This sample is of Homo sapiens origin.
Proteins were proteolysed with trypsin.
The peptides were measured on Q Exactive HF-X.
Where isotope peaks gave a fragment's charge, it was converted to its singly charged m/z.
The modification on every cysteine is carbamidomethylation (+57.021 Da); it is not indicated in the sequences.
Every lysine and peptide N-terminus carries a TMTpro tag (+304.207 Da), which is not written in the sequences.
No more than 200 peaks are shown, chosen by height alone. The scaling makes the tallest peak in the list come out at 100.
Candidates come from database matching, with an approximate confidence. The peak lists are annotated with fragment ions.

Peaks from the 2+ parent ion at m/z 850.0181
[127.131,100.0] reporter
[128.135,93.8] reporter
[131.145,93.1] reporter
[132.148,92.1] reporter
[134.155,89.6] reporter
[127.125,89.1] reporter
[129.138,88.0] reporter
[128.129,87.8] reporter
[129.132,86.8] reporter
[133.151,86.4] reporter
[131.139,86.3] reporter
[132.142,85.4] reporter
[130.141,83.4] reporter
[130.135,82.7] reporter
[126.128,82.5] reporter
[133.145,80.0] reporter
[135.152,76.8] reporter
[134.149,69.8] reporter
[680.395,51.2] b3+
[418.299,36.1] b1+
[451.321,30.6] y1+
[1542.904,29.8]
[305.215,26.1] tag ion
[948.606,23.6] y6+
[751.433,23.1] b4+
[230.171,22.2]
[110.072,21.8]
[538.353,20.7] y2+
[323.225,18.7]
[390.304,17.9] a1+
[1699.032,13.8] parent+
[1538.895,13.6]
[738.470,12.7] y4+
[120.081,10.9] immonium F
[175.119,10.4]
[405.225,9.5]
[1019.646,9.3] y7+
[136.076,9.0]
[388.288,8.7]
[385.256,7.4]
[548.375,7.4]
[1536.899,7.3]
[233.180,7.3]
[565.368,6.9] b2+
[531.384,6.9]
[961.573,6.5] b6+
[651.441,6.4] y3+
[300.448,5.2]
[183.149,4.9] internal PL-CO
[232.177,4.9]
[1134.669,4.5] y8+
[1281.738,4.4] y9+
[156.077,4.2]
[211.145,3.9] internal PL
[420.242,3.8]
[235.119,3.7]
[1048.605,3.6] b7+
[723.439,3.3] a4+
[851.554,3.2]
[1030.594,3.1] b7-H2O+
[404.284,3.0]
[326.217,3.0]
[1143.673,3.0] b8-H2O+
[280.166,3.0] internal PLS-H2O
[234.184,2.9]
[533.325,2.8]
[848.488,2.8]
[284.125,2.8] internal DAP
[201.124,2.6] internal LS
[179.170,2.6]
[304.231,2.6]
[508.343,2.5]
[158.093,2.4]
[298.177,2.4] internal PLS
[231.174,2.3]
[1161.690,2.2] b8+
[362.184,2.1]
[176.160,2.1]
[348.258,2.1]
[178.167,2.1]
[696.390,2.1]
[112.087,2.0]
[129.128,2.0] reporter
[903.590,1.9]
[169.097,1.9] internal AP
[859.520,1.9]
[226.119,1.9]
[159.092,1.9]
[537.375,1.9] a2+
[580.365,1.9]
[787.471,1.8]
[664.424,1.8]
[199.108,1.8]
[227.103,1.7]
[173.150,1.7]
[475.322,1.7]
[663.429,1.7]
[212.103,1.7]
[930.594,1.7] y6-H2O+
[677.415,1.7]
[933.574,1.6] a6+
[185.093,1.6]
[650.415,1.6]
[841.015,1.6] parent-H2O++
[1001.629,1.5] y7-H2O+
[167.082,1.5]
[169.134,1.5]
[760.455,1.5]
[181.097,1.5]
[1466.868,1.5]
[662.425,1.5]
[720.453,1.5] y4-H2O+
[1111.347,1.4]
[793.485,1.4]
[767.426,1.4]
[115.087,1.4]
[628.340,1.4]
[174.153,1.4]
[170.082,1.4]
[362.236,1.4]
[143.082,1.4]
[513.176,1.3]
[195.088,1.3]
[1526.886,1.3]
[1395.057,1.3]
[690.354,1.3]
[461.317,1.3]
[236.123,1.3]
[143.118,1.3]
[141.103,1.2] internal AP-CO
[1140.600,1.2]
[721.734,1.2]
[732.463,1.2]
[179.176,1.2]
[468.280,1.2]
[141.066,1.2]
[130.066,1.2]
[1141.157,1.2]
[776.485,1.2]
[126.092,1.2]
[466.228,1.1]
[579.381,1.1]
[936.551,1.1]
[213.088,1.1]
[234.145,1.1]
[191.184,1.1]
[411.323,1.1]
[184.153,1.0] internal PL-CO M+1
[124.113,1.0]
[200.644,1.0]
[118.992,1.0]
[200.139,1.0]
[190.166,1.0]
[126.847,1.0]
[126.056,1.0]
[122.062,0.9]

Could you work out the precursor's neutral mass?
The m/z less the proton mass (1.00728), all multiplied by 2, is 1698.022 Da.

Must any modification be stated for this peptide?
No modifications to list.

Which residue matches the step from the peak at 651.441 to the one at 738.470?
The observed gap, 87.029, agrees with the residue mass of serine (S), 87.032.

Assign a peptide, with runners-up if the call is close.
{"LFDAPLSISK": "99%"}